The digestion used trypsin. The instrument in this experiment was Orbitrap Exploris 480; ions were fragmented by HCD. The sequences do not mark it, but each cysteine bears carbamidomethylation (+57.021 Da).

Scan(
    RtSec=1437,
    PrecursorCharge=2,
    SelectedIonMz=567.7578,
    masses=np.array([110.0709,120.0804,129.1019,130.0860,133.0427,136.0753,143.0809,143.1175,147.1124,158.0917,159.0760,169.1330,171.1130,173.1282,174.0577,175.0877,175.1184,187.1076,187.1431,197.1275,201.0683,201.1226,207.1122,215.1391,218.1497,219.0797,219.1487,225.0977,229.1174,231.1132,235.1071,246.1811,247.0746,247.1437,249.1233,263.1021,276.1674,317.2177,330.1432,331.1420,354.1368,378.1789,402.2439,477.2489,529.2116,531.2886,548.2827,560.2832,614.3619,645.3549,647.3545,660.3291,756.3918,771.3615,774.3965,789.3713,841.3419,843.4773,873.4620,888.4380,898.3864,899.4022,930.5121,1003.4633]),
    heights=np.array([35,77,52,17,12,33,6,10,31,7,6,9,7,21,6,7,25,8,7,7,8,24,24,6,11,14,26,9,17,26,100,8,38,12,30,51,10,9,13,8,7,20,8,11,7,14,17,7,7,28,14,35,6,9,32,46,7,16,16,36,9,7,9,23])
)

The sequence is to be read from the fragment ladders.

The precursor ion at m/z 567.7578 carries charge 2+, so its neutral mass is 1133.501 Da.

y series | from C-terminus | start H2O + H+ (19.018):
y1 175.1184: +156.1006 = R
y3 402.2439: +227.1255 = a gap, perhaps A + R, or L/I + N, or Q + V
y4 531.2886: +129.0447 = E
y5 660.3291: +129.0405 = E
y6 789.3713: +129.0422 = E
y7 888.4380: +99.0667 = V
y8 1003.4633: +115.0253 = D
Subtracting the last y ion from MH+: 131.05 = M

Partial sequence: MDVEEE<227.1255>R.

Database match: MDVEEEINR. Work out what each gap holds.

The gap of 227.1255 is IN, calculated 227.127.
Whole peptide: calculated 1133.502 Da, measured 1133.501.

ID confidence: 0.99
Assignments:
| m/z | ion |
|---|---|
| 158.0917 | y1-NH3 |
| 175.1184 | y1 |
| 219.0797 | a2 |
| 247.0746 | b2 |
| 402.2439 | y3 |
| 531.2886 | y4 |
| 660.3291 | y5 |
| 771.3615 | y6-H2O |
| 789.3713 | y6 |
| 888.4380 | y7 |
| 1003.4633 | y8 |